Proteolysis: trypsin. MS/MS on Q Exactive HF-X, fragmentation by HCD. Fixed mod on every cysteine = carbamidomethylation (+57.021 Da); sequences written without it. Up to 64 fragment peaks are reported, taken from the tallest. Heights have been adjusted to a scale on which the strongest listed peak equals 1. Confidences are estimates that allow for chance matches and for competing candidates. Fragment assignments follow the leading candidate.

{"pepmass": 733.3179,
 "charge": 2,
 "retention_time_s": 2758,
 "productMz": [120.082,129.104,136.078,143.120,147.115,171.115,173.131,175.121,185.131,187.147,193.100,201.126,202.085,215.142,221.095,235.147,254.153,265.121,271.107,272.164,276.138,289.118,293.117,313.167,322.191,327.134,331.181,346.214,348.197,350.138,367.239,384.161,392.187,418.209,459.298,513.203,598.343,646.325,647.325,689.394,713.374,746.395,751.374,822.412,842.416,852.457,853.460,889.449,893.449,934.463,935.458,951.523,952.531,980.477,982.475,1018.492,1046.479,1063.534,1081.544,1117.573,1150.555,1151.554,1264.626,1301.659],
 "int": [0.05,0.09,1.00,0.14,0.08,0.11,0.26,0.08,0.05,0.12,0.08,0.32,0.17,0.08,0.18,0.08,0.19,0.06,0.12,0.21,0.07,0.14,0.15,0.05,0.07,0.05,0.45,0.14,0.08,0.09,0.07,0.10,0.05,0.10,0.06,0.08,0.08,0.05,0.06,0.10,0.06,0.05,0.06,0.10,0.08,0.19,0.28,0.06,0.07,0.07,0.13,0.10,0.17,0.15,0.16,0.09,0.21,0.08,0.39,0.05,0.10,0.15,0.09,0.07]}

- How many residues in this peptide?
  12 residues in total.

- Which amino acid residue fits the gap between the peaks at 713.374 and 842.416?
  The difference is 129.042, which corresponds to glutamate (E), residue mass 129.043.

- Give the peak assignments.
  175.121 = y1 +R | 322.191 = y2 +F | 598.343 = y4 +YI | 713.374 = y5 +D | 842.416 = y6 +E | 1046.479 = y8 +GM[+15.9949] | 202.085 = b2 +SN | 289.118 = b3 +S | 982.475 = y8-CH4SO | 271.107 = b3-H2O | 392.187 = internal DYI | 120.082 = imm F | 136.078 = imm Y

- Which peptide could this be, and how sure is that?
  * SNSMGM[+15.9949]EDYIFR - confident, 98%

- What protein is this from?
  Transcription termination/antitermination protein NusG (nusG, A0AAW9JSK5, Carnobacterium maltaromaticum), residues 31 to 42.

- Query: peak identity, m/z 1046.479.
  The ion at m/z 1046.479 is y8, corresponding to the last 8 residues (GMEDYIFR), charge 1+.

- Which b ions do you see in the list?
  b2 and b3.

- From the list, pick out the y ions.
  y1, y2, y4, y5, y6 and y8.